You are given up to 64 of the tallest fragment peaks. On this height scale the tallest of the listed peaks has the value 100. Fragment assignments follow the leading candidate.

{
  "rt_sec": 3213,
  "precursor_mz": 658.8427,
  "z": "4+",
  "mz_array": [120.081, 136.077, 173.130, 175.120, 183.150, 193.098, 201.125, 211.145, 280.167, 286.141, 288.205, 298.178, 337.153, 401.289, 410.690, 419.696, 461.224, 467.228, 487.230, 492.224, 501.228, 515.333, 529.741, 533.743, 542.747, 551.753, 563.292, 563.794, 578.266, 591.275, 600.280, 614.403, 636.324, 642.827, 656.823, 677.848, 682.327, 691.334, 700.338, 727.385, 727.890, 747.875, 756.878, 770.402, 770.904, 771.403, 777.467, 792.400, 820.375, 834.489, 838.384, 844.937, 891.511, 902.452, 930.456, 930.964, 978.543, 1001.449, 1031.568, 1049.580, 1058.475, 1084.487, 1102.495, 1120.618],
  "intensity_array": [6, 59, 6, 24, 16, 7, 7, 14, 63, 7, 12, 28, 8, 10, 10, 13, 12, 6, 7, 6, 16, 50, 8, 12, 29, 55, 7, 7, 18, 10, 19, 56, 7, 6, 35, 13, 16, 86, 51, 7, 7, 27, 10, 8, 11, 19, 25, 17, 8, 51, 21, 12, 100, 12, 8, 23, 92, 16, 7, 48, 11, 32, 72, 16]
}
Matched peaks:
- y1, 175.120
- y2, 288.205
- y3, 401.289
- y4, 515.333
- y5, 614.403
- y6, 777.467
- y7, 834.489
- y8, 891.511
- y9, 978.543
- y10, 1049.580
- y11, 1120.618
- b5, 636.324
- b7, 838.384
- b7 2+, 419.696
- b8, 1001.449
- b8 2+, 501.228
- b9, 1102.495
- b9 2+, 551.753
- b10 2+, 600.280
- b11 2+, 656.823
- b12 2+, 700.338
- b12 3+, 467.228
- b13 2+, 756.878
- b14 2+, 792.400
- y10-H2O, 1031.568
- b7-H2O, 820.375
- b7-H2O 2+, 410.690
- b8-H2O 2+, 492.224
- b9-H2O, 1084.487
- b9-H2O 2+, 542.747
- b10-H2O 2+, 591.275
- b12-H2O 2+, 691.334
- b13-H2O 2+, 747.875
- internal LS-CO, 173.130
- internal PL-CO, 183.150
- internal LS, 201.125
- internal PL, 211.145
- internal PLS-H2O, 280.167
- internal PLS, 298.178
- Imm-Y, 136.077
Hits:
1. EHRNVSDYTPLSLAASGGYVNIIR, probability 0.98
Formula: C115H182N34O37 | Calculated mass: 2631.3405 Da | Mass error: +0.4 ppm | Bond coverage: 18 of 23 | Organism: Trichoplusia ni | Neutral mass: 2631.342 Da | Order taken from the database: E1-V5, S6-D7

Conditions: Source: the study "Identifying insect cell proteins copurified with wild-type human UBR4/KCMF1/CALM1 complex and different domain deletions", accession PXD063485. The sample is from Trichoplusia ni. The sample: strain: High Five cells; material: purified recombinant human UBR4/KCMF1/CALM1 complex with copurified insect proteins; extract: HisTrap affinity and size-exclusion purification. Protein cleavage by trypsin. Setup: Orbitrap Exploris 480, HCD.